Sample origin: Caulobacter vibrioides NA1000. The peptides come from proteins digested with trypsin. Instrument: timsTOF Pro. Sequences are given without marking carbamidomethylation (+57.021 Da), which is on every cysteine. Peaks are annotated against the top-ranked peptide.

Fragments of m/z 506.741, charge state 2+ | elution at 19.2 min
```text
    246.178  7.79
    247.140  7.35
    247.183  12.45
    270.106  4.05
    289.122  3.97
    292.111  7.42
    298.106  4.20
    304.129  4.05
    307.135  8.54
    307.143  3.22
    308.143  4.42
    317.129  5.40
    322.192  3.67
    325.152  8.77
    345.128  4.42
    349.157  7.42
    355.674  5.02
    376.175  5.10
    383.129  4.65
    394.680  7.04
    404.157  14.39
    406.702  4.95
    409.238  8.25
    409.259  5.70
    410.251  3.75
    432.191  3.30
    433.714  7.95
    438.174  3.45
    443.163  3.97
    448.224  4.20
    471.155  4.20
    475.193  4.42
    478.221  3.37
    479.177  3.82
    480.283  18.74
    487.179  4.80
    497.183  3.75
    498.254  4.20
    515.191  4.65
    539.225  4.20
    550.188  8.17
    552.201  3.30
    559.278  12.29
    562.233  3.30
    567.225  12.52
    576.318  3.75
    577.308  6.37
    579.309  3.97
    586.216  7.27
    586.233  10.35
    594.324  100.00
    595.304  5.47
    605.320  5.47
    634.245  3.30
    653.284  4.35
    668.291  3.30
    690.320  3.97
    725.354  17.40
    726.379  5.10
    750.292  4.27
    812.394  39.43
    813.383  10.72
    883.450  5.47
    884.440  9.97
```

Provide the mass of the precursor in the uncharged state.
From (m/z − 1.00728) × 2 we get 1011.467 Da.

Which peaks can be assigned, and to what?
m/z 246.178: y2
m/z 409.238: y3
m/z 480.283: y4
m/z 594.324: y5
m/z 725.354: y6
m/z 812.394: y7
m/z 406.702: y7^2
m/z 883.450: y8
m/z 577.308: y5-NH3
m/z 433.714: y8-NH3^2
m/z 270.106: b3-H2O
m/z 515.191: b5-H2O
m/z 586.233: b6-H2O
m/z 317.129: int. MNA
m/z 404.157: int. ASMN

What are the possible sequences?
EASMNAYVK (0.99)

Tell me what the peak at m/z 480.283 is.
The ion y4 gives the peak at m/z 480.283; it corresponds to the last 4 residues (AYVK), charge 1+.

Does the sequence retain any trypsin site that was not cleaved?
None.

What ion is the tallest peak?
For m/z 594.324, the assignment is y5: the last 5 residues (NAYVK), charge 1+.

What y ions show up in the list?
y2, y3, y4, y5, y6, y7 and y8.